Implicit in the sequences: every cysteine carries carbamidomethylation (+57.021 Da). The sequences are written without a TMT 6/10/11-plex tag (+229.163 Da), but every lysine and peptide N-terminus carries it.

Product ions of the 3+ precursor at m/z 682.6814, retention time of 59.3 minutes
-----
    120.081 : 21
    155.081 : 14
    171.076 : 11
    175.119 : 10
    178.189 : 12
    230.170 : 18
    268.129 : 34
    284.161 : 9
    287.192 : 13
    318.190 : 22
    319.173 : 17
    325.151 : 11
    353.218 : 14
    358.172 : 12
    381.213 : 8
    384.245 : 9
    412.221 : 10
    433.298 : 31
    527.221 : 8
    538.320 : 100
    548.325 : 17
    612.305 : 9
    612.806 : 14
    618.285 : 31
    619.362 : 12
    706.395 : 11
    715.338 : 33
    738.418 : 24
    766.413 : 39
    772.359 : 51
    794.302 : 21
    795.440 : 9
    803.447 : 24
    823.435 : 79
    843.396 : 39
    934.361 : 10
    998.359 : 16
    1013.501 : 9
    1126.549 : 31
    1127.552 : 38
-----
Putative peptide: GPPGPMGPP[Oxidation]GLAGPP[Oxidation]GESGR
Posterior probability: 75%
Alternatives: none found
Neutral mass: 2045.022 Da
Peak labels: int. PG at 155.081, int. P[Oxidation]G at 171.076, y1 at 175.119, cleaved tag at 230.170, int. GPP[Oxidation] at 268.129, int. P[Oxidation]GL at 284.161, b1 at 287.192, y3 at 319.173, int. GPP[Oxidation]G at 325.151, y7++ at 358.172, int. PP[Oxidation]GL at 381.213, b2 at 384.245, int. P[Oxidation]GLAG at 412.221, b4 at 538.320, y13++ at 612.305, y6 at 618.285, y7 at 715.338, a6 at 738.418, b6 at 766.413, y8 at 772.359, a7 at 795.440, b7 at 823.435, y9 at 843.396, y11 at 1013.501, y12 at 1126.549, y12 iso1 at 1127.552

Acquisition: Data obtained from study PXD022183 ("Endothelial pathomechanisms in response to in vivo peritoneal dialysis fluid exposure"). Organism: Homo sapiens. Protein cleavage by trypsin. Acquired on Q Exactive with HCD.